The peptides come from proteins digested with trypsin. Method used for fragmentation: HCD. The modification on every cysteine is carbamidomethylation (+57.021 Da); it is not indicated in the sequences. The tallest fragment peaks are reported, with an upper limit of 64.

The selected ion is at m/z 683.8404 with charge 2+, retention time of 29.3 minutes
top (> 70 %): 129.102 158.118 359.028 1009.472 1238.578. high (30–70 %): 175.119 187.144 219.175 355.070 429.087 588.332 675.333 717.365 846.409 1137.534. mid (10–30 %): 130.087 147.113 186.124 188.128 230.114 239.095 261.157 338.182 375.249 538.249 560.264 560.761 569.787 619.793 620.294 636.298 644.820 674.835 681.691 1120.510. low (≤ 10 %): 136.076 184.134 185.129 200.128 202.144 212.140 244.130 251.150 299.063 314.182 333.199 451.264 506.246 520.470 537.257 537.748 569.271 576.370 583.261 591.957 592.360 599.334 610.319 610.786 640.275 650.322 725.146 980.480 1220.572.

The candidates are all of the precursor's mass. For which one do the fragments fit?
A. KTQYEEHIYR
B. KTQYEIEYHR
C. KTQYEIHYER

Option A: KTQYEEHIYR. Matched fragment ions of the b and y series: 12 for A, 9 for B and 9 for C.

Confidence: secure, 99%
What each peak is: [(1009.472, "y7"), (1238.578, "y9"), (1137.534, "y8"), (846.409, "y6"), (175.119, "y1"), (675.333, "prec-NH3++"), (717.365, "y5"), (588.332, "y4"), (620.294, "y9++ iso1"), (1120.510, "y8-NH3"), (560.761, "y8-NH3++"), (674.835, "prec-H2O++"), (619.793, "y9++"), (560.264, "y8-H2O++"), (338.182, "y2"), (230.114, "internal TQ"), (451.264, "y3"), (1220.572, "y9-H2O"), (610.786, "y9-H2O++"), (212.140, "b2-H2O"), (650.322, "b5"), (569.271, "y8++"), (506.246, "b8-H2O++"), (251.150, "internal HI"), (136.076, "immonium Y")]